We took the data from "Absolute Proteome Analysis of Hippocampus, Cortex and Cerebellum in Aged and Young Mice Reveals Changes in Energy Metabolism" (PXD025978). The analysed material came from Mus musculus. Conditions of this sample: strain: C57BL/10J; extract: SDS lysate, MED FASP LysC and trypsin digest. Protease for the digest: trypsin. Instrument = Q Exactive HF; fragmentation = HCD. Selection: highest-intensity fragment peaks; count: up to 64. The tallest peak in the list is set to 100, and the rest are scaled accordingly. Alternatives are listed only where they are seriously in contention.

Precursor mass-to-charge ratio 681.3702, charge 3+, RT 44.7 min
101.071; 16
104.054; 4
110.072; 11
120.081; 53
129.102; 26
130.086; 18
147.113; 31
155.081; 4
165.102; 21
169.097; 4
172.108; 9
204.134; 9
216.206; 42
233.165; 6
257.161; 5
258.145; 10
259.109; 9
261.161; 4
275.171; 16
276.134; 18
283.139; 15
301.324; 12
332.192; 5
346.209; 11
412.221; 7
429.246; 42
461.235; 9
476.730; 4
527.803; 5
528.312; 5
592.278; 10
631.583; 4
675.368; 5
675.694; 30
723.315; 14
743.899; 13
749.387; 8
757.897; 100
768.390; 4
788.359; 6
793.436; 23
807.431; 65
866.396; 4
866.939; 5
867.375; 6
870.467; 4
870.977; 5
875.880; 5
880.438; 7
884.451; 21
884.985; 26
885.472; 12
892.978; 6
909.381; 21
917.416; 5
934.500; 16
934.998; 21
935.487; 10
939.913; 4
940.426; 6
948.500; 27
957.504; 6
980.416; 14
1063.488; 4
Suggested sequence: LFVSRHSARFSPEVPGQK
Match confidence: strong, 90%
Also possible: none
Modifications: none | Error: +1.5 ppm | From protein: Microtubule-associated protein 1B (Map1b, P14873) | Protein positions: 81-98 | Order not shown by the fragments: L1-F2, V3-R9, F10-E13
Peak identities: imm Q (101.071); imm H (110.072); imm F (120.081); y1-H2O (129.102); y1-NH3 (130.086); y1 (147.113); int. PG (155.081); a2 (233.165); y2-H2O (257.161); y2-NH3 (258.145); b2 (261.161); y2 (275.171); int. PGQ (283.139); y3 (332.192); y4-NH3 (412.221); y4 (429.246); b9++ (527.803); y5 (528.312); precursor-H2O+++ (675.368); precursor-NH3+++ (675.694); b13-NH3++ (749.387); b13++ (757.897); b14++ (807.431); b17++ (948.500)